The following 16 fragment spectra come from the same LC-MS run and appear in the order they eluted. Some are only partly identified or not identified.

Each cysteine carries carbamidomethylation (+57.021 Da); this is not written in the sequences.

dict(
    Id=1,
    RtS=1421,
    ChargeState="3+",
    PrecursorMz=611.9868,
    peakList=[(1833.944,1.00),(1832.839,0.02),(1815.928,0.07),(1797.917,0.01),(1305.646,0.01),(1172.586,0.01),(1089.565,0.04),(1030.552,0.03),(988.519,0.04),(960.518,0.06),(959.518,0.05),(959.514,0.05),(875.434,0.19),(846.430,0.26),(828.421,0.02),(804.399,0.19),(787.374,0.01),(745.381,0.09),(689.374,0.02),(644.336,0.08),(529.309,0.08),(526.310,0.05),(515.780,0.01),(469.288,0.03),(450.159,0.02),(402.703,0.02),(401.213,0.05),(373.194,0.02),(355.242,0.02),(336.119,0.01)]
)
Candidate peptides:
- RFASINDLQIKEEDR - 60%
Peaks accounted for:
ion	m/z
b7(2+)	402.703
y8(2+)	515.780
b6	689.374
b7-NH3	787.374
b7	804.399
y8	1030.552
p	1833.944

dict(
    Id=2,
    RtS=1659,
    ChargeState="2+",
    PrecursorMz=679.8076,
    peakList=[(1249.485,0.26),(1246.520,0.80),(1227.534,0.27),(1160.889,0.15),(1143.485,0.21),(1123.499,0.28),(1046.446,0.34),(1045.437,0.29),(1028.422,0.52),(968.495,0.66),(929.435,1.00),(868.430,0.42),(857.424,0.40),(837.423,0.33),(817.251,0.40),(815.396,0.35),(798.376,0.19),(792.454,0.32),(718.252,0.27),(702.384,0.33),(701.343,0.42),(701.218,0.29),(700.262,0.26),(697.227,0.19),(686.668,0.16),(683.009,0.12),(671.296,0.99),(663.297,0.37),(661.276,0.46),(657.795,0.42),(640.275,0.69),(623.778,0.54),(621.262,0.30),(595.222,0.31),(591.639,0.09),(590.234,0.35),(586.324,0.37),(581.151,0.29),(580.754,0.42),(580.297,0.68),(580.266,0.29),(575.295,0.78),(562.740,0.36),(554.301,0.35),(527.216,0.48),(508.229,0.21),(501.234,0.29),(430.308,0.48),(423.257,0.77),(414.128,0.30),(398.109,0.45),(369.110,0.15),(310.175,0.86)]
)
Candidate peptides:
- ISNDNDNYLYK - 90%
Theoretical neutral mass: 1357.6150 Da | Precursor error: -10.6 ppm | Matched intensity: 25% | Cleavages seen: 5 of 10
Peaks accounted for:
ion	m/z
y2	310.175
y3	423.257
b5-NH3	527.216
y4	586.324
p-NH3(2+)	671.296
y6-NH3	798.376
y6	815.396
y7	929.435
y10-H2O	1227.534

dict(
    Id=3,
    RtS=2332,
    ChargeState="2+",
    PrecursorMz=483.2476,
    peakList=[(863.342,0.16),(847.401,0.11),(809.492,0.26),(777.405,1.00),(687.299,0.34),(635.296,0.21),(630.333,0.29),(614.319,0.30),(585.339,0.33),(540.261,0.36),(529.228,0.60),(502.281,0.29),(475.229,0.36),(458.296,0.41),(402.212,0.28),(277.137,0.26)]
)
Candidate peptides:
- TSFQVMPR - 90%
Theoretical neutral mass: 964.4800 Da | Precursor error: +0.6 ppm | Matched intensity: 30% | Cleavages seen: 3 of 7
Peaks accounted for:
ion	m/z
y4	502.281
y5	630.333
y6	777.405
y7-NH3	847.401

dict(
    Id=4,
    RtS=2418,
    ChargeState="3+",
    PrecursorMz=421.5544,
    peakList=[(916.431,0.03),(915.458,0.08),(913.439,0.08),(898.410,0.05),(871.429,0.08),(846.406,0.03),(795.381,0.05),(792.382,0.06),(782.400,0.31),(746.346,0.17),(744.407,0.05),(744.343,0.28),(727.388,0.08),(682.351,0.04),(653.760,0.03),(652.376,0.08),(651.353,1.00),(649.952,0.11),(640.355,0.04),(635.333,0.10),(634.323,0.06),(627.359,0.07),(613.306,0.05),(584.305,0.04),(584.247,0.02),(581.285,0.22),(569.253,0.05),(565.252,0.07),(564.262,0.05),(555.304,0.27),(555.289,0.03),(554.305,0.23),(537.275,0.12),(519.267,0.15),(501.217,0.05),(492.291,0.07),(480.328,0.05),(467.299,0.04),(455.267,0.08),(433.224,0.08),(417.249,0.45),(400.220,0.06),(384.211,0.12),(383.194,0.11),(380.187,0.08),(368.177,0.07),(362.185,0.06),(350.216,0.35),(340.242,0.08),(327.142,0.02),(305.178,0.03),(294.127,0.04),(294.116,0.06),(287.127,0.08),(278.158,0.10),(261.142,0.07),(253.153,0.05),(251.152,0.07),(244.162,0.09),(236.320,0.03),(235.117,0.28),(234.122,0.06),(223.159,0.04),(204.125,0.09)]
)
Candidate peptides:
- HLVMMPHIER - 99%
Theoretical neutral mass: 1261.6424 Da | Precursor error: -0.8 ppm | Matched intensity: 45% | Cleavages seen: 6 of 9
Peaks accounted for:
ion	m/z
a2	223.159
PH internal	235.117
b2	251.152
b3	350.216
y6-NH3(2+)	383.194
y3-NH3	400.220
y3	417.249
y4-NH3	537.275
y4	554.305
y5-NH3	634.323
y5	651.353
y6	782.400
b7	846.406
y7	913.439

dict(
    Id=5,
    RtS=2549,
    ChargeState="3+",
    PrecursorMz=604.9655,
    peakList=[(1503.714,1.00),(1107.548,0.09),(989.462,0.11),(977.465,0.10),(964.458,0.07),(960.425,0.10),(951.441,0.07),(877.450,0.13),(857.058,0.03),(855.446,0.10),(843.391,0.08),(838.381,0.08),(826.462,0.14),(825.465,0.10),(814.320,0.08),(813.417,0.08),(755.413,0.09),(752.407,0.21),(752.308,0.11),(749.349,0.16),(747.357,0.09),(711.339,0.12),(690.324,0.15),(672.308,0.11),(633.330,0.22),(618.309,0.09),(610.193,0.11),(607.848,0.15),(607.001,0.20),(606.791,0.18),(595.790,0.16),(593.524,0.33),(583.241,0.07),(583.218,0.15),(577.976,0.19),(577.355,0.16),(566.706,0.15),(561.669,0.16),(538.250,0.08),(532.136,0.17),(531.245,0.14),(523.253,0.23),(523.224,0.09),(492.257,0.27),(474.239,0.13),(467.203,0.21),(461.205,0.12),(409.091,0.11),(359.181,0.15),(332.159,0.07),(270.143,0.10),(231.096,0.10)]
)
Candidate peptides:
- RYATLFTYEKDDYK - 90%
Theoretical neutral mass: 1811.8730 Da | Precursor error: +0.9 ppm | Matched intensity: 25% | Cleavages seen: 5 of 13
Peaks accounted for:
ion	m/z
b4-H2O	474.239
b4	492.257
y8(2+)	531.245
y12(2+)	747.357
b6	752.407
y7	960.425
b12	1503.714

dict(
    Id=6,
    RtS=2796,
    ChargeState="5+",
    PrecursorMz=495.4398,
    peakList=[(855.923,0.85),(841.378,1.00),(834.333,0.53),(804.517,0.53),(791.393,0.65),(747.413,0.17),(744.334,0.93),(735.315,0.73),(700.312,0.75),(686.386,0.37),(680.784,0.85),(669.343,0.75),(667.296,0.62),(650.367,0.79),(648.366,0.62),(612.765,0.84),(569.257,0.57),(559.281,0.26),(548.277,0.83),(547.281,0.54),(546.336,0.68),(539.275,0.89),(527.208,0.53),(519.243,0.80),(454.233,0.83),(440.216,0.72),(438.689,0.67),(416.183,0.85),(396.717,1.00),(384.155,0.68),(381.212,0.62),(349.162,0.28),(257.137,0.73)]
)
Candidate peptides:
- HFPGHGDTATDSHHALPTVNFSK - 60%
Peaks accounted for:
ion	m/z
a2	257.137
PGHG internal	349.162
y3	381.212
y7(2+)	396.717
b8-H2O(2+)	416.183
y12(2+)	669.343
b13(2+)	680.784
b16(2+)	841.378

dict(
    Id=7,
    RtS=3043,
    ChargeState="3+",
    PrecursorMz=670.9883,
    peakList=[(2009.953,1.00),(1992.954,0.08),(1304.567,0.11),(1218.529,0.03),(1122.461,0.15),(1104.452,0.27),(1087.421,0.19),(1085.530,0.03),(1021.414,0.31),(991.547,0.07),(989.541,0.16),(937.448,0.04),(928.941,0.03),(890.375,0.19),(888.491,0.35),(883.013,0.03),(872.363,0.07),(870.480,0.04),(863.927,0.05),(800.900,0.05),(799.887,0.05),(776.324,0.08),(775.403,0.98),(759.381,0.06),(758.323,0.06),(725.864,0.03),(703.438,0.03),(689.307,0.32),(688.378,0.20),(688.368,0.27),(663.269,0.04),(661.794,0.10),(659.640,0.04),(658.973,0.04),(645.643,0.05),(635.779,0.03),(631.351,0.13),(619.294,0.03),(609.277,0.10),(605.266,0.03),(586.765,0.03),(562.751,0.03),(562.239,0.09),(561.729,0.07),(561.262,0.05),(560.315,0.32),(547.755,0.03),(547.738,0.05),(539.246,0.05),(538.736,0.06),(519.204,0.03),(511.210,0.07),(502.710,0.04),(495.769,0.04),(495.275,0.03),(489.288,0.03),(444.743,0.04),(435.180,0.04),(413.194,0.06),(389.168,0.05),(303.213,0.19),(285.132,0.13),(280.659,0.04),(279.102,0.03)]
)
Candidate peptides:
- HFQFESNMTLSGAAADKR with an M+1 precursor - 90%
Theoretical neutral mass: 2008.9425 Da | Matched intensity: 75% | Cleavages seen: 13 of 17
Peaks accounted for:
ion	m/z
y5(2+)	280.659
b2	285.132
y2	303.213
b3	413.194
y9(2+)	444.743
y10(2+)	495.275
b8(2+)	511.210
y5	560.315
b9(2+)	561.729
b10-H2O(2+)	609.277
y6	631.351
b11(2+)	661.794
y7	688.378
b5	689.307
y14(2+)	725.864
b6-H2O	758.323
y8	775.403
b6	776.324
y9-H2O	870.480
b7-H2O	872.363
y9	888.491
b7	890.375
y10	989.541
b8	1021.414
b9-H2O	1104.452
b9	1122.461
b10-NH3	1218.529
b11-H2O	1304.567
p	2009.953

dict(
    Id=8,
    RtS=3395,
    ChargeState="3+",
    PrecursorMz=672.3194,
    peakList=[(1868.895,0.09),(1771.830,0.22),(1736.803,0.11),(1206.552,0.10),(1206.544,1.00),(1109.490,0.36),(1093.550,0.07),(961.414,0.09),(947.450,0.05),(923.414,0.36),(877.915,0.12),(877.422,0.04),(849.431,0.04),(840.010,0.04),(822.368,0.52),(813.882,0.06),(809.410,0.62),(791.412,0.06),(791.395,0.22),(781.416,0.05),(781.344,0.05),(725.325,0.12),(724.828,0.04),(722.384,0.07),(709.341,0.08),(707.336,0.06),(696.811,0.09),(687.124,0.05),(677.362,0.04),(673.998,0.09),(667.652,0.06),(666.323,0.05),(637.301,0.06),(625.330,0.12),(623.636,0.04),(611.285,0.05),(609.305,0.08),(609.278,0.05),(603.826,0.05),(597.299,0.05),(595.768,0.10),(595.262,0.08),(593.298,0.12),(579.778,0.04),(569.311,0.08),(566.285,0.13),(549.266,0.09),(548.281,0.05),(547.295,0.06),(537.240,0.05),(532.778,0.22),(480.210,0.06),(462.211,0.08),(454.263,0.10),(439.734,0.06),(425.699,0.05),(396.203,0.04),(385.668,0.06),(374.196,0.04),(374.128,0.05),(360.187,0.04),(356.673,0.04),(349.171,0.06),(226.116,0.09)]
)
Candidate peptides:
- DKPINGPSPWTDNIDSMK - 99%
Theoretical neutral mass: 2013.9466 Da | Precursor error: -5.1 ppm | Matched intensity: 60% | Cleavages seen: 11 of 17
Peaks accounted for:
ion	m/z
b2-H2O	226.116
b8-H2O(2+)	396.203
b4	454.263
y8(2+)	462.211
y4	480.210
y5	593.298
y10-NH3(2+)	595.262
y10-NH3(2+)+i	595.768
b11(2+)	597.299
b6	625.330
p-H2O(3+)	666.323
y6	707.336
b7	722.384
y14(2+)	781.344
a8	781.416
b8-H2O	791.412
b8	809.410
y7	822.368
y16-H2O(2+)	877.422
y16-NH3(2+)	877.915
y8	923.414
y9	1109.490
y10	1206.544
y16	1771.830

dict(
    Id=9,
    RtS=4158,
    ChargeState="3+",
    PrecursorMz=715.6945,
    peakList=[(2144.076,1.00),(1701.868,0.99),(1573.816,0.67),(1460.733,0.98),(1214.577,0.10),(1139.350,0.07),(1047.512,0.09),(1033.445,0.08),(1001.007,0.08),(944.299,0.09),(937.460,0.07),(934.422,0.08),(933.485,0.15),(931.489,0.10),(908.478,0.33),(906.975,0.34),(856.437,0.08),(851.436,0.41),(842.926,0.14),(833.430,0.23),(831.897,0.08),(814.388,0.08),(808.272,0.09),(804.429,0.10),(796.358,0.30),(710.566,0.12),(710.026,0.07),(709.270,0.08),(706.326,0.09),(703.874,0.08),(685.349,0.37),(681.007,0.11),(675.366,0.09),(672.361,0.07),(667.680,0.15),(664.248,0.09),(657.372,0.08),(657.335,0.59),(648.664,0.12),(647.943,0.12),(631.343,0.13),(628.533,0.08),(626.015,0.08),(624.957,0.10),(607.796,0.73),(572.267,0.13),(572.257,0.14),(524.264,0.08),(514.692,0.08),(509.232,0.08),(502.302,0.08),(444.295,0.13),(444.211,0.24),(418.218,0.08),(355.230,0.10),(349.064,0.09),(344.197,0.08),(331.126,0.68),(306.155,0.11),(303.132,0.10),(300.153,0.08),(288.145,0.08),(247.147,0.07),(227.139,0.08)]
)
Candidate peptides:
- SGGEIQLFVPAHLGYGSNGNK - 90%
Theoretical neutral mass: 2144.0651 Da | Precursor error: -1.6 ppm | Matched intensity: 58% | Cleavages seen: 9 of 20
Peaks accounted for:
ion	m/z
GEI internal	300.153
a4	303.132
PAH internal	306.155
b4	331.126
FVP internal	344.197
b5	444.211
IQLF internal	502.302
b6	572.267
y12(2+)	607.796
y13(2+)	657.335
y19(3+)	667.680
b13(2+)	675.366
b7	685.349
b14(2+)	703.874
p-NH3(3+)	710.026
y8	796.358
y16-NH3(2+)	842.926
y16(2+)	851.436
b9	931.489
y19(2+)	1001.007
y12	1214.577
y14	1460.733
y15	1573.816
y16	1701.868

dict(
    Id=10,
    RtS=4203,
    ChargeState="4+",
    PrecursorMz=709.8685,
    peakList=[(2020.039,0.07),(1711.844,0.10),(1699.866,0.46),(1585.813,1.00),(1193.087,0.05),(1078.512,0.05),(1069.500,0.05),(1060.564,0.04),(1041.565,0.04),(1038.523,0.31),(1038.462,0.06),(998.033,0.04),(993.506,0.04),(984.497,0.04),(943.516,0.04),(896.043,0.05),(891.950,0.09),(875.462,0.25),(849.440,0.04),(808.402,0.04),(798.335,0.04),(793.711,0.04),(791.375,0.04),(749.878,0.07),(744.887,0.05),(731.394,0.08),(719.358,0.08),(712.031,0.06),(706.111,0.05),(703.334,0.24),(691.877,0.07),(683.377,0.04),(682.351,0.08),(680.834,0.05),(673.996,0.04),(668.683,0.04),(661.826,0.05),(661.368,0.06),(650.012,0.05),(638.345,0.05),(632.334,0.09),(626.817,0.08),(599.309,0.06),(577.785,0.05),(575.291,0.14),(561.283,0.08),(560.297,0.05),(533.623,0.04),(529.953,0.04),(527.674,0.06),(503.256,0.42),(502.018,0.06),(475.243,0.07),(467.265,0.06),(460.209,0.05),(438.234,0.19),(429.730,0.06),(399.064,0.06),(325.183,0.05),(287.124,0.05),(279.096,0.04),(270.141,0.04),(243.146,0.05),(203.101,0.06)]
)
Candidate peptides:
- KLGTFNVDYVNPLNDKTTLEAGAEAR - 90%
Theoretical neutral mass: 2835.4403 Da | Precursor error: +1.6 ppm | Matched intensity: 52% | Cleavages seen: 9 of 25
Peaks accounted for:
ion	m/z
TT internal	203.101
DY internal	279.096
b8(2+)	438.234
y5	503.256
b10-H2O(2+)	560.297
b6	661.368
y7	703.334
b13(2+)	731.394
y14(2+)	744.887
b8	875.462
b9	1038.523
y15	1585.813
y16	1699.866

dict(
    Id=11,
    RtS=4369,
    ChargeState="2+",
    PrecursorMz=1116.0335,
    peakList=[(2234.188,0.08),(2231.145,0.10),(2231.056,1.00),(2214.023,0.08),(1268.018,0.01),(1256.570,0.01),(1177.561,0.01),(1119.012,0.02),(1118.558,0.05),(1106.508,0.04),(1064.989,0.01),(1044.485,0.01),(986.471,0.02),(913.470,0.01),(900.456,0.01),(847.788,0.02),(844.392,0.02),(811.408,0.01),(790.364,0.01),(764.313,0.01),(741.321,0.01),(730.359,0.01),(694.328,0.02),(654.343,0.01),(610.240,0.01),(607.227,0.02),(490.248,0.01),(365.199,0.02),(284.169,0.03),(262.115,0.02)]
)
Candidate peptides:
- NFGNPSNIIGTDDMMLNLHK - 60%
Peaks accounted for:
ion	m/z
b2	262.115
y2	284.169
y12(2+)	694.328
b8	844.392
y11-H2O	1256.570
p	2231.056

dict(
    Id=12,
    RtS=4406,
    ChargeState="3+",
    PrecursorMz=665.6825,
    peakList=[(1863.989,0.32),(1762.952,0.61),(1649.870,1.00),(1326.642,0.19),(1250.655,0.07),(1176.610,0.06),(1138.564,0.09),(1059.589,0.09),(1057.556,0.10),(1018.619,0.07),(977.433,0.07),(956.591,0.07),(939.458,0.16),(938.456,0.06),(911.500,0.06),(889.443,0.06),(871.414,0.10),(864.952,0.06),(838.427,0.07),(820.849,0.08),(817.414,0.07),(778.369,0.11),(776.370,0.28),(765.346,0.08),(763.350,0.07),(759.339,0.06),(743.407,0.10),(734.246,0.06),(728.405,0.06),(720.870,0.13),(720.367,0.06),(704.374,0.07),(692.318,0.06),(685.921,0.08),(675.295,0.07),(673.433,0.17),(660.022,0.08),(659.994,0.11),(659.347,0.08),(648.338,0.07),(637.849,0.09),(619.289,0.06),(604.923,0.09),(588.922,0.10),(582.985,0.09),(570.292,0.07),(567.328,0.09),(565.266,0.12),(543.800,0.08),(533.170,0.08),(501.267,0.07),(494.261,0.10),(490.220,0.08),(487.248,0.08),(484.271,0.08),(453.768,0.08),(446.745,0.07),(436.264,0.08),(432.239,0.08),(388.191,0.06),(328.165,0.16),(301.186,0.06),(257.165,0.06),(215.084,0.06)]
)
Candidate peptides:
- MTLPLIHVLNTCTPQEK - 90%
Theoretical neutral mass: 1994.0329 Da | Precursor error: -3.6 ppm | Matched intensity: 36% | Cleavages seen: 7 of 16
Peaks accounted for:
ion	m/z
b2-H2O	215.084
b3-H2O	328.165
y4	501.267
y12(2+)	720.367
y8	977.433
b9	1018.619
y11	1326.642
y14	1649.870
y15	1762.952
y16	1863.989

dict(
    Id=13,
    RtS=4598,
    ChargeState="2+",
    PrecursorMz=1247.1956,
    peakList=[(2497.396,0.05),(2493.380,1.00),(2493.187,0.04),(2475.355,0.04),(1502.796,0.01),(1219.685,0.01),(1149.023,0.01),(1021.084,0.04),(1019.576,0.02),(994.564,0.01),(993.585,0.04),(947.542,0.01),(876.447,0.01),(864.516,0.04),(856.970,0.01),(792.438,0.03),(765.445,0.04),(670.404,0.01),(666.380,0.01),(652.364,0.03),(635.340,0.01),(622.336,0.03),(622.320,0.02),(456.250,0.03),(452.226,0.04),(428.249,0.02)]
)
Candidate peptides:
- LENVPVIVQPGQAVGTVGLAVGYGR - 90%
Theoretical neutral mass: 2492.3751 Da | Precursor error: +0.6 ppm | Matched intensity: 79% | Cleavages seen: 8 of 24
Peaks accounted for:
ion	m/z
a4	428.249
y4	452.226
b4	456.250
y6	622.336
b6-NH3	635.340
b6	652.364
b7	765.445
y8	792.438
b8	864.516
y21(2+)	1019.576
y13	1219.685
p	2493.380

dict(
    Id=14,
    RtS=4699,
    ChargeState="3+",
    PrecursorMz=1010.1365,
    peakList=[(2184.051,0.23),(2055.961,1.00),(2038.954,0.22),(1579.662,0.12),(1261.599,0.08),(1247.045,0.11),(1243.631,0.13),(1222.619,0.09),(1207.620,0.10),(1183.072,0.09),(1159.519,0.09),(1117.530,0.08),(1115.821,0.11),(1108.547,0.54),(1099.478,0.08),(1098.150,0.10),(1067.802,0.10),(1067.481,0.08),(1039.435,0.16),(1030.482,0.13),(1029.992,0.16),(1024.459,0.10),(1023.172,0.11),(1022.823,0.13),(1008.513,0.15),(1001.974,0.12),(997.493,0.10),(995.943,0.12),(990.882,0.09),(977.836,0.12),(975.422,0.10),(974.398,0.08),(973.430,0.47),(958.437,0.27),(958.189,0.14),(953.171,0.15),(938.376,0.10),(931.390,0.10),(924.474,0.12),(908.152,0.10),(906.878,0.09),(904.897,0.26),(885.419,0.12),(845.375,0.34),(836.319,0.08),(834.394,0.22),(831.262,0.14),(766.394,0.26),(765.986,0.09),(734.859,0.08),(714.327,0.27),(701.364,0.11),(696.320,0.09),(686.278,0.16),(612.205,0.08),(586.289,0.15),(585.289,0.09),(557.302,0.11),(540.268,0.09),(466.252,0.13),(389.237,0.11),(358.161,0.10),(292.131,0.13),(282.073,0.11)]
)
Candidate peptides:
- EDLLNEMQPYQSGGNMIQDVTFEEIK - 90%
Theoretical neutral mass: 3027.3842 Da | Precursor error: +1.2 ppm | Matched intensity: 40% | Cleavages seen: 9 of 25
Peaks accounted for:
ion	m/z
b3	358.161
y3	389.237
b5	585.289
b6-H2O	696.320
b6	714.327
y6	766.394
y15(2+)	834.394
b7	845.375
b8	973.430
y9	1108.547
y18-NH3	2038.954
y18	2055.961
y19	2184.051

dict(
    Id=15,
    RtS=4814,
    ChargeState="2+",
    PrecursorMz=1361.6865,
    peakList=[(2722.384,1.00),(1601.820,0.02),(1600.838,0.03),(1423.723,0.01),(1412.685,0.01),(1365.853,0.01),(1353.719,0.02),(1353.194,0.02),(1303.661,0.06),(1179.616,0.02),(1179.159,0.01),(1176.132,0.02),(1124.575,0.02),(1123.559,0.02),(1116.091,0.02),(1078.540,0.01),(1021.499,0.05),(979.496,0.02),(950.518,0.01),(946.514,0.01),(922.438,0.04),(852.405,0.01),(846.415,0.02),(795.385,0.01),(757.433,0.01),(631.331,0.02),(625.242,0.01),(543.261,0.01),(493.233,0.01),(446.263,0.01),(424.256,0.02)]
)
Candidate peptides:
- YITDMGGIAVTPSIPEVQQEFASLR - 90%
Theoretical neutral mass: 2721.3684 Da | Precursor error: -3.6 ppm | Matched intensity: 78% | Cleavages seen: 6 of 24
Peaks accounted for:
ion	m/z
y4	446.263
b4	493.233
b9	922.438
b10	1021.499
y11	1303.661
p-NH3(2+)	1353.194
y14	1600.838
p	2722.384

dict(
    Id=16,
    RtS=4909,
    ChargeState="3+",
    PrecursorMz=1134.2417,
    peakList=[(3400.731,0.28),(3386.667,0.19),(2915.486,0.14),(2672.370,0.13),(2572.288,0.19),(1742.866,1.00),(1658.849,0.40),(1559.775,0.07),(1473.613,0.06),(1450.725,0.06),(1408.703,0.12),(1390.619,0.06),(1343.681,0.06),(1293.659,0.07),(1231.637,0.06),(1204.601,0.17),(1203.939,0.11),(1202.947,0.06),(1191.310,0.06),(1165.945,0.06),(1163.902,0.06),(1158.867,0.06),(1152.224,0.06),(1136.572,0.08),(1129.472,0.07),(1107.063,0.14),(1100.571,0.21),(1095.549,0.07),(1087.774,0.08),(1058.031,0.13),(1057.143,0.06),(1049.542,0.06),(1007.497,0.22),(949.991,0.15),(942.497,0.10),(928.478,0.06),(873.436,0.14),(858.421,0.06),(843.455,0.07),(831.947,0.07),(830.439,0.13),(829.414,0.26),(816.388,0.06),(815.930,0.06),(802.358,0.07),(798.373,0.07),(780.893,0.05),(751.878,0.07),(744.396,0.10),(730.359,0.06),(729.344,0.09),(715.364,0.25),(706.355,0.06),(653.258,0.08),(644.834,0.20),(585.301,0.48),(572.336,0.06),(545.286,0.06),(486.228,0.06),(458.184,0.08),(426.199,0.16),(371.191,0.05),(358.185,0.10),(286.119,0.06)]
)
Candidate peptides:
- GNNSLVGSSPLYVVDGVPVDNIDFLNPQDISR - 90%
Theoretical neutral mass: 3399.6947 Da | Precursor error: +2.5 ppm | Matched intensity: 55% | Cleavages seen: 14 of 31
Peaks accounted for:
ion	m/z
b3	286.119
y6(2+)	358.185
VVDG internal	371.191
PVDN internal	426.199
b5	486.228
y9(2+)	545.286
b6	585.301
y6	715.364
b8	729.344
b9-H2O	798.373
b9	816.388
y7	829.414
y8	942.497
y17(2+)	949.991
y18(2+)	1007.497
y10	1204.601
y26(2+)	1408.703
b16	1559.775
b17	1658.849
y15	1742.866
b25	2572.288
y24	2672.370
y27	2915.486

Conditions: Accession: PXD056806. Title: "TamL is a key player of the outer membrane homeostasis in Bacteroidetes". The sample derives from Flavobacterium johnsoniae. Conditions of this sample: medium: CYE medium. Protein cleavage by trypsin. The mass spectrometer was timsTOF Pro.